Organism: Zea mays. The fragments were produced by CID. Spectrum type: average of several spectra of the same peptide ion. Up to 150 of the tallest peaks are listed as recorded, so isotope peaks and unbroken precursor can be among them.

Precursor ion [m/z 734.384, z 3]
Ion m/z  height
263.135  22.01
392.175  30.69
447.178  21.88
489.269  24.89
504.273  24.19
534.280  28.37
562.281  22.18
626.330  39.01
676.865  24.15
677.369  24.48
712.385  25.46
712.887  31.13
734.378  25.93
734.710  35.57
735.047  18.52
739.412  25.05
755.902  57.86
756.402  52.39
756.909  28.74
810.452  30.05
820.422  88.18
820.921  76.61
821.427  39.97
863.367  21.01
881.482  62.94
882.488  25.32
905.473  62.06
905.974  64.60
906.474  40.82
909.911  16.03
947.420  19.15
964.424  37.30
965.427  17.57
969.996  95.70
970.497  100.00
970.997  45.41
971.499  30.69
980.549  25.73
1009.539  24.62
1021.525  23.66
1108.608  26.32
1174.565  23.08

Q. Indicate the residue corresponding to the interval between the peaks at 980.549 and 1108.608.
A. Between the peaks lies a gap of 128.059, matching glutamine (Q), for which the residue mass is 128.059.

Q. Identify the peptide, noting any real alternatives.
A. {"YVEGLESAMIQVAALHGVSAR": 0.99}

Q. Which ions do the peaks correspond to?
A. [(970.497, "y19^2+ isotope"), (969.996, "y19^2+"), (820.422, "y16^2+"), (820.921, "y16^2+ isotope"), (905.974, "y18^2+ isotope"), (881.482, "y9"), (905.473, "y18^2+"), (755.902, "y15^2+"), (756.402, "y15^2+ isotope"), (970.997, "y19^2+ 2nd isotope"), (906.474, "y18^2+ 2nd isotope"), (821.427, "y16^2+ 2nd isotope"), (626.330, "y6"), (734.710, "precursor^3+ isotope"), (712.887, "y14^2+ isotope"), (392.175, "b3"), (971.499, "y19^2+ 3rd isotope"), (810.452, "y8"), (756.909, "y15^2+ 2nd isotope"), (534.280, "a5"), (1108.608, "y11"), (734.378, "precursor^3+"), (980.549, "y10"), (712.385, "y14^2+"), (882.488, "y9 isotope"), (739.412, "y7"), (489.269, "y5"), (677.369, "y13^2+ isotope"), (676.865, "y13^2+"), (562.281, "b5"), (263.135, "b2"), (735.047, "precursor^3+ 2nd isotope")]

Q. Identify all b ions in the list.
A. b2, b3 and b5.

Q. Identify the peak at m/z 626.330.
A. The signal at m/z 626.330 corresponds to y6, namely the last 6 residues (HGVSAR), charge 1+.

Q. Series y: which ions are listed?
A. y5, y6, y7, y8, y9, y10, y11, y13, y14, y15, y16, y18 and y19.